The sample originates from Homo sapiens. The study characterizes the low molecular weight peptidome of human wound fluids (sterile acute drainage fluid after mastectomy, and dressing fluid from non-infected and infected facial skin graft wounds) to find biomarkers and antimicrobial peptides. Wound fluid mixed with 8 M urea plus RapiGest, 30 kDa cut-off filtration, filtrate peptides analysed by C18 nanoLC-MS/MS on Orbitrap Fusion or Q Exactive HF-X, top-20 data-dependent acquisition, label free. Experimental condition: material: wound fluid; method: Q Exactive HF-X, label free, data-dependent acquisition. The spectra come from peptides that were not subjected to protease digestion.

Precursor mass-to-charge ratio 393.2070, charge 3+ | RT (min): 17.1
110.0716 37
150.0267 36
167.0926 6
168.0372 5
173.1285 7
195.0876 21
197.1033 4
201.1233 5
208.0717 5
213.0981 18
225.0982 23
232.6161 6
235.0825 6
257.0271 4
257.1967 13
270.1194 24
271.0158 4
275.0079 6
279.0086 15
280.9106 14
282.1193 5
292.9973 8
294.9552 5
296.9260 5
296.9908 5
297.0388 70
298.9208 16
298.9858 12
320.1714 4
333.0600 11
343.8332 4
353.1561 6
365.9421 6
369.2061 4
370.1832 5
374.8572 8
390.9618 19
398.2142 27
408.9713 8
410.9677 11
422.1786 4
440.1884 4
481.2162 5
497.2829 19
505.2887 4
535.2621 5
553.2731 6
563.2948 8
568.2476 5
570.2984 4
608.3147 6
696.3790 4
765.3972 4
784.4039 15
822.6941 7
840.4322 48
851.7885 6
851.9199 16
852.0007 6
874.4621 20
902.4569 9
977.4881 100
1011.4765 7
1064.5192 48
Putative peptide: LSHGSAQVKGHG, high
Modified residues: none | Formula: C49H80N18O16 | Theoretical neutral mass: 1176.6000 Da | Share of listed intensity explained: 50% | Backbone bonds with an ion: 9 of 11 | Neutral mass: 1176.599 Da | Residues whose order the peaks leave open: G4-S5, H11-G12
Matched peaks:
110.0716,imm H
173.1285,a2
195.0876,y2-H2O
197.1033,int. SH-CO
201.1233,b2
213.0981,y2
225.0982,int. SH
232.6161,b5-H2O(2+)
270.1194,y3
282.1193,int. SHG
320.1714,b3-H2O
353.1561,int. HGSA
398.2142,y4
497.2829,y5
535.2621,b6-H2O
553.2731,b6
608.3147,y6-NH3
696.3790,y7
765.3972,y8-H2O
840.4322,y9
977.4881,y10
1064.5192,y11